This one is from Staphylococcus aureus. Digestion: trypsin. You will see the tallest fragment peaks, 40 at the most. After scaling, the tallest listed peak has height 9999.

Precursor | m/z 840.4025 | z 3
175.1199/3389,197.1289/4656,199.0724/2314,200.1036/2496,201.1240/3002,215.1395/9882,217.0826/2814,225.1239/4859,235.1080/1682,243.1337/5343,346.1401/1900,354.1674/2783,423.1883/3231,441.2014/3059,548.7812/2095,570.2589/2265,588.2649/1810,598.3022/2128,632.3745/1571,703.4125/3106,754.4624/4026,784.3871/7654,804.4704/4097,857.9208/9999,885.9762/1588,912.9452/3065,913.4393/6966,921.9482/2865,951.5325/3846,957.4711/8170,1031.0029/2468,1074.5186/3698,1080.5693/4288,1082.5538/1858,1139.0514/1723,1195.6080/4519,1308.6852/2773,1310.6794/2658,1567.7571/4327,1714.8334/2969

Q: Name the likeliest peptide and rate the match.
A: ELESFAQFGSDLDEFTASKLER (confident)

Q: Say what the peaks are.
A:
  175.1199 y1 +R
  632.3745 y5
  703.4125 y6 +A
  804.4704 y7 +T
  951.5325 y8 +F
  1080.5693 y9 +E
  1195.6080 y10 +D
  598.3022 y10++
  1308.6852 y11 +L
  1567.7571 y14 +GSD
  784.3871 y14++
  1714.8334 y15 +F
  857.9208 y15++
  921.9482 y16++ +Q
  957.4711 y17++ +A
  1031.0029 y18++ +F
  1074.5186 y19++ +S
  1139.0514 y20++ +E
  243.1337 b2 +EL
  912.9452 y16-H2O++
  913.4393 y16-NH3++
  225.1239 b2-H2O
  354.1674 b3-H2O
  441.2014 b4-H2O
  588.2649 b5-H2O
  215.1395 a2
  199.0724 int. ES-H2O
  200.1036 int. AQ
  217.0826 int. ES
  235.1080 int. SF